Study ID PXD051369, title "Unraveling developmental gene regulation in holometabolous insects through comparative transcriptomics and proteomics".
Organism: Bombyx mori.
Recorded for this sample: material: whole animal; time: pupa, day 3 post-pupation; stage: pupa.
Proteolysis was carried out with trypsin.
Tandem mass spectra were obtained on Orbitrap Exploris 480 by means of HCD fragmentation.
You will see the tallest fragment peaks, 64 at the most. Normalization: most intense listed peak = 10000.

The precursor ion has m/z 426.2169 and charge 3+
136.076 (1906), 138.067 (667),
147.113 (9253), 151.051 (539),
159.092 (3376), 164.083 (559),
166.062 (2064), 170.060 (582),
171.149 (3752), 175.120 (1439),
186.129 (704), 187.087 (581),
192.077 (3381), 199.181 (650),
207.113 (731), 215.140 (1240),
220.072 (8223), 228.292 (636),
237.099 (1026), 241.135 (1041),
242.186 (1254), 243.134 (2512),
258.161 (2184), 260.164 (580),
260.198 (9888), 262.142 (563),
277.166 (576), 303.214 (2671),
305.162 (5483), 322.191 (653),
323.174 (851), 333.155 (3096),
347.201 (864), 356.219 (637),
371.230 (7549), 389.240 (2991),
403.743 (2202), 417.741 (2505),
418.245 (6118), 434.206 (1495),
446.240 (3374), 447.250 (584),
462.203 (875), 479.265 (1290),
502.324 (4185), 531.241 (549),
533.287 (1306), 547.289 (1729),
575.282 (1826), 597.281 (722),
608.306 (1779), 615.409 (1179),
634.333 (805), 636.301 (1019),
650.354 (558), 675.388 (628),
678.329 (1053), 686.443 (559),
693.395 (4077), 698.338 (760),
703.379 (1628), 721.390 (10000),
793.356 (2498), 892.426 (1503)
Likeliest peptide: VVWVDEMDKR
Confidence: very strong
Alternatives: n/a
PTMs: none
Theoretical neutral mass: 1275.6282 Da
Precursor error: +0.6 ppm
Share of listed intensity explained: 16%
Backbone bonds with an ion: 6 of 9
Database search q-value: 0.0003
What each peak is: 175.120 is y(1); 303.214 is y(2); 418.245 is y(3); 678.329 is y(5); 793.356 is y(6); 892.426 is y(7); 531.241 is y(8)-17^2+; 171.149 is a(2); 159.092 is imm(W)